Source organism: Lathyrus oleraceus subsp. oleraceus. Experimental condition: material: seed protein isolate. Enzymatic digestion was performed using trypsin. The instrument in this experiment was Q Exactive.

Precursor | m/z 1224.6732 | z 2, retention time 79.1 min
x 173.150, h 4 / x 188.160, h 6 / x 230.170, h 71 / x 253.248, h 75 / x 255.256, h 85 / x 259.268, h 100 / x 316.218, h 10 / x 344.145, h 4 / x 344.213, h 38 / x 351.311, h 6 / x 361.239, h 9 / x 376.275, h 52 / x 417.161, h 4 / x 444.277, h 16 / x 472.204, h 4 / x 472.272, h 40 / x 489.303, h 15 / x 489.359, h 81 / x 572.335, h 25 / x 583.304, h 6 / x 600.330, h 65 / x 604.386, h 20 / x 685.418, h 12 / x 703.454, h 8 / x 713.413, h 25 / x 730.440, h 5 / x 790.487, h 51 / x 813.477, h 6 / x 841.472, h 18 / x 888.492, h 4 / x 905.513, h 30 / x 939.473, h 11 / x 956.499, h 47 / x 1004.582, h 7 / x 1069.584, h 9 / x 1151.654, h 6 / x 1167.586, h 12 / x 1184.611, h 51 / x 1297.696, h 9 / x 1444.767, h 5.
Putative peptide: [TMT6plex]-NQQLQDLDLFVN[Deamidated]SVDLK[TMT6plex] (tentative) or [TMT6plex]-NQQLQDLDIFVN[Deamidated]SVDIK[TMT6plex] (tentative)
The I/L forms fit the peaks equally well.
Measured neutral mass: 2447.332 Da
Marked peaks under the best match:
| m/z | ion |
|---|---|
| 376.275 | y1 |
| 489.359 | y2 |
| 604.386 | y3 |
| 703.454 | y4 |
| 790.487 | y5 |
| 905.513 | y6 |
| 1004.582 | y7 |
| 1151.654 | y8 |
| 344.213 | b1 |
| 472.272 | b2 |
| 600.330 | b3 |
| 713.413 | b4 |
| 841.472 | b5 |
| 956.499 | b6 |
| 1069.584 | b7 |
| 1184.611 | b8 |
| 1297.696 | b9 |
| 1444.767 | b10 |
| 888.492 | y6-NH3 |
| 583.304 | b3-NH3 |
| 939.473 | b6-NH3 |
| 1167.586 | b8-NH3 |
| 316.218 | a1 |
| 444.277 | a2 |
| 572.335 | a3 |
| 685.418 | a4 |
| 813.477 | a5 |
| 344.145 | internal DLD |
| 417.161 | internal N[Deamidated]SVD |
| 472.204 | internal QDLD |
| 230.170 | intact tag |